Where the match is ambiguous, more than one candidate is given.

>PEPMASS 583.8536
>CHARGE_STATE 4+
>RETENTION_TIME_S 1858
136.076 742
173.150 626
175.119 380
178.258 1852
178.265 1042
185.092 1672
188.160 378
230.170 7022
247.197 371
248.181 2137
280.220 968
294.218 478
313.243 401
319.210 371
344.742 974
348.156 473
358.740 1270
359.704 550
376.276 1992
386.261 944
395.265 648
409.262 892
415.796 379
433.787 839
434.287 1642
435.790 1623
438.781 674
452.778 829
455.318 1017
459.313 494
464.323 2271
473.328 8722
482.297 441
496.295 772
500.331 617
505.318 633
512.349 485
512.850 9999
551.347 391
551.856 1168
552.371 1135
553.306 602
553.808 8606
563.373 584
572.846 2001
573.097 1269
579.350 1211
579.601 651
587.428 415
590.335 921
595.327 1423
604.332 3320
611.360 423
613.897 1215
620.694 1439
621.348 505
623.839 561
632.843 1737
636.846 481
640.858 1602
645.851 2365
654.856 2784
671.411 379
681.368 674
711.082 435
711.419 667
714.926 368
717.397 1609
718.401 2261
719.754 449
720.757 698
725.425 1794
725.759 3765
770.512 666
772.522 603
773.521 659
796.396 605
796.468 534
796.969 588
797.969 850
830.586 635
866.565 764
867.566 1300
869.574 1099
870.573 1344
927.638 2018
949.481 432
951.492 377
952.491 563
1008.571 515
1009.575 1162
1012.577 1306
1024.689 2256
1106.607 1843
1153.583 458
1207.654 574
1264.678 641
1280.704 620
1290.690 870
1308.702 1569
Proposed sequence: (+229.16)-K(+229.16)ETSSDTTPPK(+229.16)PK(+229.16)
How sure: almost certain
PTMs: a TMT 6/10/11-plex tag on the N-terminus, a TMT 6/10/11-plex tag on K1, a TMT 6/10/11-plex tag on K11 and a TMT 6/10/11-plex tag on K13
Mass error: +1.4 ppm
Measured neutral mass: 2331.385 Da
Residues whose order the peaks leave open: none
Fragment matches:
512.850 → y5++
473.328 → y2+
553.808 → b6++
230.170 → tag ion
604.332 → b7++
654.856 → b8++
645.851 → b8-H2O++
464.323 → y4++
1024.689 → y5+
927.638 → y4+
376.276 → y1+
1106.607 → b6+
1308.702 → b8+
620.694 → b11+++
595.327 → b7-H2O++
358.740 → b2++
613.897 → y7++
579.350 → p-H2O++++
552.371 → int PPK(+229.16)
455.318 → y2-H2O+
409.262 → b3++
1290.690 → b8-H2O+
452.778 → b4++
496.295 → b5++
579.601 → p-NH3++++
830.586 → y3+
1280.704 → a8+
563.373 → y6++
1207.654 → b7+
294.218 → b1++
587.428 → b1+
671.411 → y8++
415.796 → y3++
714.926 → y9++

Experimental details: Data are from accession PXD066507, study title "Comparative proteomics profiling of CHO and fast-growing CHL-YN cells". Organism(s): Cricetulus griseus. Sample details: tmt channels: CHO-K1-IgG cells, CHL-YN-IgG cells, lung tissue (triplicates); fraction: 12. Cleavage enzyme: trypsin. Recorded with HCD fragmentation (instrument: Orbitrap Fusion Lumos).